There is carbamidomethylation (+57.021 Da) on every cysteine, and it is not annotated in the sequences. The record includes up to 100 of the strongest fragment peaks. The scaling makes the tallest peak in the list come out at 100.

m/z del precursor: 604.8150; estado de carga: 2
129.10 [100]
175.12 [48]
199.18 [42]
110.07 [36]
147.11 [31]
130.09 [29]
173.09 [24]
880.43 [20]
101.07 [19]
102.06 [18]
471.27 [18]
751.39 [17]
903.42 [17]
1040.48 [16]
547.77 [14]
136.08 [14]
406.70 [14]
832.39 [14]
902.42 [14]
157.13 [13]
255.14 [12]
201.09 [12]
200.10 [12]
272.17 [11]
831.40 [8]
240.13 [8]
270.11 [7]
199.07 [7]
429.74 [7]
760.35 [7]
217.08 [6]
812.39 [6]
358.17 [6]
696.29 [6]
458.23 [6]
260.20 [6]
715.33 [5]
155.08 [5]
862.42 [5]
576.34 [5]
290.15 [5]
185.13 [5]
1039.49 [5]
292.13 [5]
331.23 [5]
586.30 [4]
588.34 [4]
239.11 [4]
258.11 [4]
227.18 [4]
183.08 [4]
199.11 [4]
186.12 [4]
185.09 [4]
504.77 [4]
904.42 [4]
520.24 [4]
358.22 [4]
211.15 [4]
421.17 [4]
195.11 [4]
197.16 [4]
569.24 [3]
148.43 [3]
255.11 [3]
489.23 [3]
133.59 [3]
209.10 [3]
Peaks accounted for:
mz,ion
147.11,y1+ +K
260.20,y2+ +L
331.23,y3+ +A
588.34,y5+ +QE
751.39,y6+ +Y
880.43,y7+ +E
504.77,y8++ +K
201.09,b2+ +AE
458.23,b4+ +KE
129.10,y1-H2O+
130.09,y1-NH3+
862.42,y7-H2O+
183.08,b2-H2O+
173.09,a2+
421.17,int. EYQ
101.07,imm. Q
102.06,imm. E
136.08,imm. Y
Possible peptides:
  AEKEYQEALK (prob. 99%)
PTMs: none
Formula: C53H85N13O19
Monoisotopic mass: 1207.6085 Da
Mass error: +5.8 ppm
Cleavages seen: 7 of 9
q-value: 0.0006
From protein: Nuclear segregation protein (NCU05304, Q7S8Z6)
Position in protein: 32-41
Organism: Neurospora crassa
Observed mass: 1207.615 Da
Stretches of unproven order: A1-E2, Q6-E7

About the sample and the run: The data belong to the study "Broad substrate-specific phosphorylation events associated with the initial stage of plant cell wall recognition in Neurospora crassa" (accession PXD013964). The material is from Neurospora crassa. Conditions of this sample: strain: FGSC 2489; genotype: wild type; medium: Vogel's salts, pre-grown on 2% sucrose; treatment: D-galacturonic acid + L-rhamnose; dose: 1 mM each; time: 2 minute. Proteins were subjected to digestion with trypsin. Spectra were acquired on Q Exactive.